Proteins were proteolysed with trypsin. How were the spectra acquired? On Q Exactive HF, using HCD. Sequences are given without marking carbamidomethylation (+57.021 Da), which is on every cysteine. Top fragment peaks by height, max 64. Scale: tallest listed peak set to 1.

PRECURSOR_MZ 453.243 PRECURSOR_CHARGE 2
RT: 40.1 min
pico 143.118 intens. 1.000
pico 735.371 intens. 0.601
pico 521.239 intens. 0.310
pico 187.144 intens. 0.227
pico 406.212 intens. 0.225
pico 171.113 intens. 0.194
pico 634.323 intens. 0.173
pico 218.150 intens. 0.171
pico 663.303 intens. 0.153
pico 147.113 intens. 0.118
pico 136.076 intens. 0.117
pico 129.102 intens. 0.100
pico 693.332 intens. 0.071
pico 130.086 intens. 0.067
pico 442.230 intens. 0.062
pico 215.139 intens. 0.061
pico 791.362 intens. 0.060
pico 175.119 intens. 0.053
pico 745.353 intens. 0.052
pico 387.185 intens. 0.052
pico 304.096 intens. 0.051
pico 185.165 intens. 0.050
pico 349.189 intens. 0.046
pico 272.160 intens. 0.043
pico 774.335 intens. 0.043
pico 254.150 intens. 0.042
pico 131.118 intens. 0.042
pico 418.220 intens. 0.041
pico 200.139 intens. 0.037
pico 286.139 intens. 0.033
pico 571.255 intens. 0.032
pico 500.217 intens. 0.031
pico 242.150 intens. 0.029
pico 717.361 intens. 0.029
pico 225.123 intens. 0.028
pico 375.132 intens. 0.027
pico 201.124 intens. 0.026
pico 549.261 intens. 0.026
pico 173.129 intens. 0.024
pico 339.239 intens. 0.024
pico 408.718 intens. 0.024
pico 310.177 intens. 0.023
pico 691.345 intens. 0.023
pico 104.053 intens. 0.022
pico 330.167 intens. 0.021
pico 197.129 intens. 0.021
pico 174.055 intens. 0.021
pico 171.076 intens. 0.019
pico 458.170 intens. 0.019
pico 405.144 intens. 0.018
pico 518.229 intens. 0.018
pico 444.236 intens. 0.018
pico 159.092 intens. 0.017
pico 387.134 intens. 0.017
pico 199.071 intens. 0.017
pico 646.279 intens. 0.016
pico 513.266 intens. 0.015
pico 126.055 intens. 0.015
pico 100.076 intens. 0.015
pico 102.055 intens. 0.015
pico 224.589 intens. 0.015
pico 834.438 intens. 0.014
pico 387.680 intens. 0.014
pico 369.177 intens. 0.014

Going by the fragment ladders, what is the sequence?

For precursor m/z 453.243 and charge 2+: neutral mass 904.471 Da.

y series read C-terminus first; origin at water plus a proton (19.018):
y1 147.113: +128.095 = K
y2 218.150: +71.037 = A
y3 349.189: +131.039 = M
y4 406.212: +57.023 = G
y5 521.239: +115.027 = D
y6 634.323: +113.084 = L/I
y7 735.371: +101.048 = T
y8 834.438: +99.067 = V
End of the y ladder to MH+: 71.04 = A

b ions: N-terminus first, starting mass one proton (1.007):
b2 171.113: +170.106 = a gap consistent with A + V, or G + L/I
b3 272.160: +101.047 = T

Peptide match AVTLDGMAK; calc. mass 904.469 Da. The masses do not tell L from I, so that choice is not read from the ladders.

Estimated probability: 99%
Assignments: 104.053: imm(M), 129.102: y1-H2O+, 130.086: y1-NH3+, 143.118: a2+, 147.113: y1+, 171.113: b2+, 187.144: internal TL-CO, 197.129: internal TL-H2O, 200.139: y2-H2O+, 201.124: y2-NH3+, 215.139: internal TL, 218.150: y2+, 254.150: b3-H2O+, 272.160: b3+, 286.139: internal LDG, 304.096: internal DGM, 330.167: internal TLD, 349.189: y3+, 375.132: internal DGMA, 387.185: internal TLDG, 406.212: y4+, 408.718: y8-H2O++, 444.236: p-H2O++, 521.239: y5+, 634.323: y6+, 717.361: y7-H2O+, 735.371: y7+, 834.438: y8+
Further peaks fit a co-eluting peptide: IQNMGWR, 2+, precursor 452.73. Ions: 175.119: y1+, 242.150: b2+, 418.220: y3+, 549.261: y4+, 663.303: y5+, 791.362: y6+